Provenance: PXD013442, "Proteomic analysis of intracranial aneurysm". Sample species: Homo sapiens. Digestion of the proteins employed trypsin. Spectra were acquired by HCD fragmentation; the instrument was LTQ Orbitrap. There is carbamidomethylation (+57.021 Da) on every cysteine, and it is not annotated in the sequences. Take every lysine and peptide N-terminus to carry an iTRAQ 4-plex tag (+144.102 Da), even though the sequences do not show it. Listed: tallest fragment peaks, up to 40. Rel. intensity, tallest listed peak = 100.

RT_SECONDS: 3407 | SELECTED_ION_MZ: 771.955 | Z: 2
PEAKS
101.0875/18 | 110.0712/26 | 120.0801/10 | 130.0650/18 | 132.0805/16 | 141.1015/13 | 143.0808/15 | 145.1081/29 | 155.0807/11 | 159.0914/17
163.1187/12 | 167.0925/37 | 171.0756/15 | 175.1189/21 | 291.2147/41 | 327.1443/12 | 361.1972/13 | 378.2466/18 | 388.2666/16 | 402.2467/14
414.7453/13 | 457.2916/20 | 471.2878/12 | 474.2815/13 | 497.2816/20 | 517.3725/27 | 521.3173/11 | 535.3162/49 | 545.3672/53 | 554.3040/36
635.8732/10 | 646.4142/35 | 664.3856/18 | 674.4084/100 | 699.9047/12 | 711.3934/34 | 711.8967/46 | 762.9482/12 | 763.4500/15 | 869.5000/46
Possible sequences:
  AGKEPGLQIWR 99%
Elemental formula: C65[13C]6H115N19[15N]2O17
Calculated mass: 1541.8922 Da
Matched intensity: 53%
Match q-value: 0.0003
Observed mass: 1541.895 Da
Residues the ladder does not order: P5-G6
Identified fragments: y(1) +R 175.1189; y(2) +W 361.1972; y(3) +I 474.2815; y(7) 869.5000; y(9) 2+ +KE 635.8732; y(10) 2+ +G 664.3856; b(3) +AGK 545.3672; b(4) +E 674.4084; b(6) 2+ +PG 414.7453; b(7) 2+ +L 471.2878; b(8) 2+ +Q 535.3162; a(3) 517.3725; a(4) 646.4142; prec-H2O 2+ 762.9482; internal-PG 155.0807; internal-KE 402.2467; imm. W 159.0914; cleaved tag 145.1081; prec-H2O 2+ isotope 763.4500